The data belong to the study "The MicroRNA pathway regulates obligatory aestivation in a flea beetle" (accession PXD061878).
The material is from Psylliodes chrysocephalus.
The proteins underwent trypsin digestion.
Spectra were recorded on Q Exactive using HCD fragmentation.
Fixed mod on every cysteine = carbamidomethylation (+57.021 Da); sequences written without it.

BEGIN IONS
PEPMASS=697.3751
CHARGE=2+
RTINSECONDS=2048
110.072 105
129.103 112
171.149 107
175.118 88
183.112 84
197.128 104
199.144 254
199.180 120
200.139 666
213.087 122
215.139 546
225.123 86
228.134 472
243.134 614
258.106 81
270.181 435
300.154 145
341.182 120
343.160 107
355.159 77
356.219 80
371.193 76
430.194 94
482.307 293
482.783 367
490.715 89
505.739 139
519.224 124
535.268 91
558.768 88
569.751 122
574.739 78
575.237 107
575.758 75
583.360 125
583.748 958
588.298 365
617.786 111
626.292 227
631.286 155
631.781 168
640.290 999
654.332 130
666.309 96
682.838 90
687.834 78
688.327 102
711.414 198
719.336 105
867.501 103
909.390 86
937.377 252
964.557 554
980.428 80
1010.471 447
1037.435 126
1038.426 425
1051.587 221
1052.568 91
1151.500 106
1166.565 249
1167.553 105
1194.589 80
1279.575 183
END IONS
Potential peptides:
* NLDSPGVQTPPLR	very high, 99%
Modified residues: none
Calculated monoisotopic mass: 1392.7361 Da
Intensity explained: 26%
Protein's organism: Psylliodes chrysocephalus
Observed mass: 1392.736 Da
Stretches of unproven order: N1-L2, G6-V7, P10-L12
Peak labels:
m/z 175.118: y1
m/z 482.307: y4
m/z 583.360: y5
m/z 711.414: y6
m/z 867.501: y8
m/z 964.557: y9
m/z 482.783: y9++
m/z 1051.587: y10
m/z 228.134: b2
m/z 343.160: b3
m/z 430.194: b4
m/z 666.309: b7-NH3
m/z 200.139: a2
m/z 341.182: int(SPGV)